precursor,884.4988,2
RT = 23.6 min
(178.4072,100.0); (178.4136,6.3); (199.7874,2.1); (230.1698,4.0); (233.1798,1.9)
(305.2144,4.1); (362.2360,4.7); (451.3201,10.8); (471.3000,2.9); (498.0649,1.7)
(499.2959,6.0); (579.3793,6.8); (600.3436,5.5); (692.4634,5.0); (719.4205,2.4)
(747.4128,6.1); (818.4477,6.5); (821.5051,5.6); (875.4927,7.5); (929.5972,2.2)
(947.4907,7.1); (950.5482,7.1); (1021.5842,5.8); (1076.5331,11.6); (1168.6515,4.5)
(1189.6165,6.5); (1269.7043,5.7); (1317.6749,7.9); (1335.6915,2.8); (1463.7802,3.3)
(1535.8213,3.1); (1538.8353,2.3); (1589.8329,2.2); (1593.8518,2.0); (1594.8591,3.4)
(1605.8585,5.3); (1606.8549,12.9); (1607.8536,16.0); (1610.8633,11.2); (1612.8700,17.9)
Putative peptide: [+304.2071]-GHTFAEELQK[+304.2071]
Est. probability: 0.99
Calculated monoisotopic mass: 1766.9812 Da
Intensity explained: 39%
Bond coverage: 9 of 9
Protein match: Corrinoid adenosyltransferase MMAB (MMAB, Q96EY8)
Residues: 107-116
Observed mass: 1766.983 Da
Residues whose order the peaks leave open: none
Peak identities:
305.2144: cleaved tag
362.2360: b1
451.3201: y1
471.3000: a2
499.2959: b2
579.3793: y2
600.3436: b3
692.4634: y3
719.4205: a4
747.4128: b4
818.4477: b5
821.5051: y4
875.4927: parent-H2O++
947.4907: b6
950.5482: y5
1021.5842: y6
1076.5331: b7
1168.6515: y7
1189.6165: b8
1269.7043: y8
1317.6749: b9

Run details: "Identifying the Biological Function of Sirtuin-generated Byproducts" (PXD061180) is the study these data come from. Derived from Homo sapiens. Recorded for this sample: strain: HCT116; material: cell lysate; extract: soluble fraction after 48-58 °C heat gradient; multiplexed treatments: water control, O-acetyl-ADP-ribose, ADP-ribose, nicotinamide, NAD, AMP (1 mM each). The peptides come from proteins digested with trypsin. The instrument in this experiment was Orbitrap Fusion Lumos; ions were fragmented by HCD.